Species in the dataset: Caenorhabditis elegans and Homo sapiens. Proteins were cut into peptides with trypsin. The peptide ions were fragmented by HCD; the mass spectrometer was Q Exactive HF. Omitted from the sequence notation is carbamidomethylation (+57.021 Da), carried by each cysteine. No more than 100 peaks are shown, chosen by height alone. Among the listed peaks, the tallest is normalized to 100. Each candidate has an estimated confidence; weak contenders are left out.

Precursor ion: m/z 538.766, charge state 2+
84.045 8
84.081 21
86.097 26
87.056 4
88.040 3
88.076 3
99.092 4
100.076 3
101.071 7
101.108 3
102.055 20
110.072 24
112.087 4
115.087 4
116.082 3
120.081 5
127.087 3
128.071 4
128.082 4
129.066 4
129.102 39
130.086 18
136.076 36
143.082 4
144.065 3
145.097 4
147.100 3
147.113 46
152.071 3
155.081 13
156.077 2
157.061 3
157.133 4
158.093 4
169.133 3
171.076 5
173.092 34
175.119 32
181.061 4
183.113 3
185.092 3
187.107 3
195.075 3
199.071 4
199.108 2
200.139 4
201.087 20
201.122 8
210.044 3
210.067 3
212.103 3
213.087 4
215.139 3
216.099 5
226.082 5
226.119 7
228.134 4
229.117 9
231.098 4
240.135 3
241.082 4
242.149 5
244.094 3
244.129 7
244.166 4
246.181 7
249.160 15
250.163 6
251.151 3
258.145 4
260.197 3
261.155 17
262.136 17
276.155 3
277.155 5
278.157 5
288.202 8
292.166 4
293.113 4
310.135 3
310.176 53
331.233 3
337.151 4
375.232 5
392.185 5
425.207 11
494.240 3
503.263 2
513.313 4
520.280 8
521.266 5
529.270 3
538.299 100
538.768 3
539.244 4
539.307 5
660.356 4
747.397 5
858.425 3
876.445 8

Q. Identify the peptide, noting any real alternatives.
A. {"AEESSQNALK": "near certain, 99%"}

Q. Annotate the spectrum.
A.
147.11 → y1
129.10 → y1-H2O
173.09 → a2
86.10 → L/I immonium
84.08 → K-NH3 immonium
201.09 → b2
102.06 → E immonium
130.09 → y1-NH3
84.05 → E-H2O immonium
876.45 → y8
101.07 → Q immonium
747.40 → y7
87.06 → N immonium
660.36 → y6
858.43 → y8-H2O
260.20 → y2
101.11 → K immonium
331.23 → y3
538.77 → p(2+)
494.24 → y9-H2O(2+)